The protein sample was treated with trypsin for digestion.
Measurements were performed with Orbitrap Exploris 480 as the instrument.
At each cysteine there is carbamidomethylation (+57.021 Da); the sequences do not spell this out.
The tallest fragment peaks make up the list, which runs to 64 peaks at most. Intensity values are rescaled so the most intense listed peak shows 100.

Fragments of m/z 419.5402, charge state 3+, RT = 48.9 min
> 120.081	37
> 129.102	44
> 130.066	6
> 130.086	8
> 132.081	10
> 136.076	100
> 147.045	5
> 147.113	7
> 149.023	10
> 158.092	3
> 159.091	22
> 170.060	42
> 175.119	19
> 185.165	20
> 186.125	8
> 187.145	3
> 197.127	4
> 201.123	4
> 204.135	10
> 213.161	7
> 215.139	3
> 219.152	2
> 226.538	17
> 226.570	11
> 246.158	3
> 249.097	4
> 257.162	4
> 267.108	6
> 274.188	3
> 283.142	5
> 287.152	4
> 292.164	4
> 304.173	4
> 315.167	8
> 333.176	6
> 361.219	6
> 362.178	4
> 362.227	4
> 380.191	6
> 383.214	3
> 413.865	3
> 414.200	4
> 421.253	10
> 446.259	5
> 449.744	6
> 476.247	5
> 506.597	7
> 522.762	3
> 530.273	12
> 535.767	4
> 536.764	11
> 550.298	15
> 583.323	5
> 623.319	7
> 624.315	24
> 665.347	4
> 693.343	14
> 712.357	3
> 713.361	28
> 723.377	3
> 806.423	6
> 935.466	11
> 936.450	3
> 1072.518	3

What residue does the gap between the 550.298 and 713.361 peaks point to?
Delta = 163.063; match: tyrosine (Y) (residue mass 163.063).

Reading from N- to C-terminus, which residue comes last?
Arginine (R).

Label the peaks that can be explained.
175.119 y1 | 274.188 y2 | 421.253 y3 | 550.298 y4 | 713.361 y5 | 449.744 y7²⁺ | 535.767 y9²⁺ | 158.092 y1-NH3 | 257.162 y2-NH3 | 413.865 p-NH3³⁺ | 120.081 F immonium | 136.076 Y immonium | 159.091 W immonium

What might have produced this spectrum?
WGDGKYEFVR
Conf.: 99%
Alternatives: none found

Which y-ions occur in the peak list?
y1, y2, y3, y4, y5, y7 and y9.